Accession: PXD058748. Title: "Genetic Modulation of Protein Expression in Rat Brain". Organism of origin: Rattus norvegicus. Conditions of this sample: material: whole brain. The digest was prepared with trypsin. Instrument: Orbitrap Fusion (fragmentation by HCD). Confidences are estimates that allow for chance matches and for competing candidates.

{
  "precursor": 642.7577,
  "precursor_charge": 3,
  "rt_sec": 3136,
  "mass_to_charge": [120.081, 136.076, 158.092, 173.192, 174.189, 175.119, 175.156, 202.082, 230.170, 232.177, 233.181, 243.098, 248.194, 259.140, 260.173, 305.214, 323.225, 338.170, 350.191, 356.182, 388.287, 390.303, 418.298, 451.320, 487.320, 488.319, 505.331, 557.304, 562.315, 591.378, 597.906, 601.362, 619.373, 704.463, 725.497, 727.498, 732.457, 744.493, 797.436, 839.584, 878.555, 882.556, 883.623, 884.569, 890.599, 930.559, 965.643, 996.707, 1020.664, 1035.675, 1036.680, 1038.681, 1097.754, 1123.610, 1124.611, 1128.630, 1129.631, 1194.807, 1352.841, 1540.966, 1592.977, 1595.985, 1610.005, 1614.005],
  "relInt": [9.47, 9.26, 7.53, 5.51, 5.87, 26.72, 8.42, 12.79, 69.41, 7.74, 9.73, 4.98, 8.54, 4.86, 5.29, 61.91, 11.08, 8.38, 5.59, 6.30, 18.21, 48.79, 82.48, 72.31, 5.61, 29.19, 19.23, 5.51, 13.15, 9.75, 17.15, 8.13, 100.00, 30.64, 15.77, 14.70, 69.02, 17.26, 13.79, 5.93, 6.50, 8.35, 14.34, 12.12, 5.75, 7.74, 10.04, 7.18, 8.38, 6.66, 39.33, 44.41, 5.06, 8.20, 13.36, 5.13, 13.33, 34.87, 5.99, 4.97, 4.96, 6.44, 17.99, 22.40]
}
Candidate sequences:
#1 [+304.2071]-ISNIPTIK[+304.2071]K[+304.2071] (prob. 99%)
Modifications: a TMTpro tag on the N-terminus, a TMTpro tag on K8 and a TMTpro tag on K9
Molecular formula: C70[13C]21H159N15[15N]6O22
Theoretical neutral mass: 1925.2495 Da
Precursor mass error: +0.9 ppm
Explained intensity: 52%
Bond coverage: 8 of 8
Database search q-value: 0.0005
Fragment annotation:
mz,ion
202.082,int. SN
305.214,intact tag
390.303,a1
418.298,b1
451.320,y1
487.320,b2-H2O
505.331,b2
591.378,a3
597.906,y5++
601.362,b3-H2O
619.373,b3
704.463,a4
732.457,b4
744.493,int. PTIK[+304.2071]
883.623,y2
930.559,b6
996.707,y3
1097.754,y4
1194.807,y5